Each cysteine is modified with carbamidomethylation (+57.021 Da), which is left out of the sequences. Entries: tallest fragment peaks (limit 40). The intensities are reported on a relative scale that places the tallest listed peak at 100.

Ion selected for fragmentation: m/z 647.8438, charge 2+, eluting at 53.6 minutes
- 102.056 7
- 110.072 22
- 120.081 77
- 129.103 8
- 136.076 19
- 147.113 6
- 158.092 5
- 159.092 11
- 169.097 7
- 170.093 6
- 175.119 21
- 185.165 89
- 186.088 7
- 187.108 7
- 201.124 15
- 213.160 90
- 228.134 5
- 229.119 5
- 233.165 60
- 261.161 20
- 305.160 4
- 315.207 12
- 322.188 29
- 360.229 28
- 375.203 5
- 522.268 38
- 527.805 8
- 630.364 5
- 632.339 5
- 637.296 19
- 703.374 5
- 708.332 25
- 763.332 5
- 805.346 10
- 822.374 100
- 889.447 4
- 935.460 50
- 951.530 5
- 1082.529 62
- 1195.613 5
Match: VLFINADAEFR
Certainty: very strong
Other possibilities: nothing close
Mods: none; Molecular formula: C60H91N15O17; Monoisotopic mass: 1293.6717 Da; Intensity explained: 83%; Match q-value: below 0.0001; Organism: Frankia alni; Stretches of unproven order: A8-E9
Matched peaks:
- 102.056 7 Imm-E
- 110.072 22 ?
- 120.081 77 Imm-F
- 129.103 8 ?
- 136.076 19 ?
- 147.113 6 ?
- 158.092 5 y1-NH3
- 159.092 11 ?
- 169.097 7 ?
- 170.093 6 ?
- 175.119 21 y1
- 185.165 89 a2
- 186.088 7 internal-NA
- 187.108 7 ?
- 201.124 15 ?
- 213.160 90 b2
- 228.134 5 internal-IN
- 229.119 5 ?
- 233.165 60 internal-LF-CO
- 261.161 20 internal-LF
- 305.160 4 y2-NH3
- 315.207 12 ?
- 322.188 29 y2
- 360.229 28 b3
- 375.203 5 internal-FIN
- 522.268 38 y4
- 527.805 8 ?
- 630.364 5 ?
- 632.339 5 ?
- 637.296 19 y5
- 703.374 5 ?
- 708.332 25 y6
- 763.332 5 ?
- 805.346 10 y7-NH3
- 822.374 100 y7
- 889.447 4 ?
- 935.460 50 y8
- 951.530 5 ?
- 1082.529 62 y9
- 1195.613 5 y10

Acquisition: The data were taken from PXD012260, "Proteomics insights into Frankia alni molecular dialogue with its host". The origin of the sample is Frankia alni ACN14a. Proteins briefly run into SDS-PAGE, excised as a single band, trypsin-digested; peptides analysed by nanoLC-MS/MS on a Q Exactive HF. Experimental condition: strain: ACN14a. Proteolysis was carried out with trypsin.